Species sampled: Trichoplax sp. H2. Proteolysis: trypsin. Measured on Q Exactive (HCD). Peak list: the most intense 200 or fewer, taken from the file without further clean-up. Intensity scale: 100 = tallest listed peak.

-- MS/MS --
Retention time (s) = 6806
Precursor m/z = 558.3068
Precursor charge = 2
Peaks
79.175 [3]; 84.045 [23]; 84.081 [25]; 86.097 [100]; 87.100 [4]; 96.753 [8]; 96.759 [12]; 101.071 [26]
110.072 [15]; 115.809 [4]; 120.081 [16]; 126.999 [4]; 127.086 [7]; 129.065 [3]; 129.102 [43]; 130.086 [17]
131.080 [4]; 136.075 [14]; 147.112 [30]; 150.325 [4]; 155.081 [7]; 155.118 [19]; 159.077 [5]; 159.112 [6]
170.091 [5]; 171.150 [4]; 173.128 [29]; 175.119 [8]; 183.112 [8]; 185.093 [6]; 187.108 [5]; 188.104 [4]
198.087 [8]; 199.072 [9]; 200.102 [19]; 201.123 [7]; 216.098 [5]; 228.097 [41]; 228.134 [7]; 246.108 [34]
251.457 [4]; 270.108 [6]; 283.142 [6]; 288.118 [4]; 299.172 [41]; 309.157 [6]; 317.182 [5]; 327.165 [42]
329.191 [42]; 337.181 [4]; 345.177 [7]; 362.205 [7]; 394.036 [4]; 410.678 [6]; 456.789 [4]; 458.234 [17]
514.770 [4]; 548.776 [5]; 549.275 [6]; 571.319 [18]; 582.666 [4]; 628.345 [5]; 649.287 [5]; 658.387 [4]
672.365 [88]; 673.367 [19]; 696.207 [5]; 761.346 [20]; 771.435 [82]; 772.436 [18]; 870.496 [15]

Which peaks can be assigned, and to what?
175.119 [y1] | 329.191 [y3] | 458.234 [y4] | 571.319 [y5] | 672.365 [y6] | 771.435 [y7] | 870.496 [y8] | 246.108 [b3] | 345.177 [b4] | 228.097 [b3-18] | 327.165 [b4-18] | 317.182 [a4] | 127.086 [internal GP-28] | 131.080 [internal GT-28] | 155.081 [internal GP] | 159.077 [internal GT] | 173.128 [internal TV-28] | 183.112 [internal TV-18] | 201.123 [internal TV] | 84.045 [imm. E-18] | 86.097 [imm. L/I] | 87.100 [imm. L/I isotope] | 673.367 [y6 isotope] | 772.436 [y7 isotope]

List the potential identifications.
SGTVVTIEGPR - confident, 99%

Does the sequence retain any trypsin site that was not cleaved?
There are none.